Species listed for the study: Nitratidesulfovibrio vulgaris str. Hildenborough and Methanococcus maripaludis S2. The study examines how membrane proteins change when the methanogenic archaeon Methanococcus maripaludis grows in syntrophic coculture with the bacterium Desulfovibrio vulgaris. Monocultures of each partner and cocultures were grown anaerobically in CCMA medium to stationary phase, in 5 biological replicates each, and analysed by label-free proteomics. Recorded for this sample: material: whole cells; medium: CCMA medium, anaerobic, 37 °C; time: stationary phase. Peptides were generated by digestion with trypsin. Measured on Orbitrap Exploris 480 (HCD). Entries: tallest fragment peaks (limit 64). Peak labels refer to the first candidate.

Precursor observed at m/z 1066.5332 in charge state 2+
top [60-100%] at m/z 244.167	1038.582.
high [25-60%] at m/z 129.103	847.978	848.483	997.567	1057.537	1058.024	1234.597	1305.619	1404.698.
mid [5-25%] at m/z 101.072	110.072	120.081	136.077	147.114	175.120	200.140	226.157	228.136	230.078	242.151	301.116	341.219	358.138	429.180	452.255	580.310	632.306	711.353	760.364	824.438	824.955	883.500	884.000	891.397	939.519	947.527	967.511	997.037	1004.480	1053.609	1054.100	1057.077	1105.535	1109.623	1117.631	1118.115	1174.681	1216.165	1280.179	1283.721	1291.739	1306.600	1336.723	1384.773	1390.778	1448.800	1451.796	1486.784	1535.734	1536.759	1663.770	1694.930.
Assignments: a1 (101.07) | y1 (175.12) | a2 (200.14) | b2 (228.14) | b3 (341.22) | b4-NH3 (452.26) | b5-NH3 (580.31) | y5 (632.31) | b6-NH3 (711.35) | y6 (760.36) | y7 (891.40) | y8 (1004.48) | p-H2O^2 (1057.54) | p-NH3^2 (1058.02) | y9 (1105.54) | y10 (1234.60) | y11 (1305.62) | y12 (1404.70) | y13 (1535.73) | y14 (1663.77)
Likeliest peptide: QVLQQMVAETLMQQEAER (firm, 99%)
PTMs: none | Share of listed intensity explained: 34% | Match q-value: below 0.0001 | Protein: Periplasmic chaperone PpiD (DVU_1065, Q72D64) | Measured neutral mass: 2131.052 Da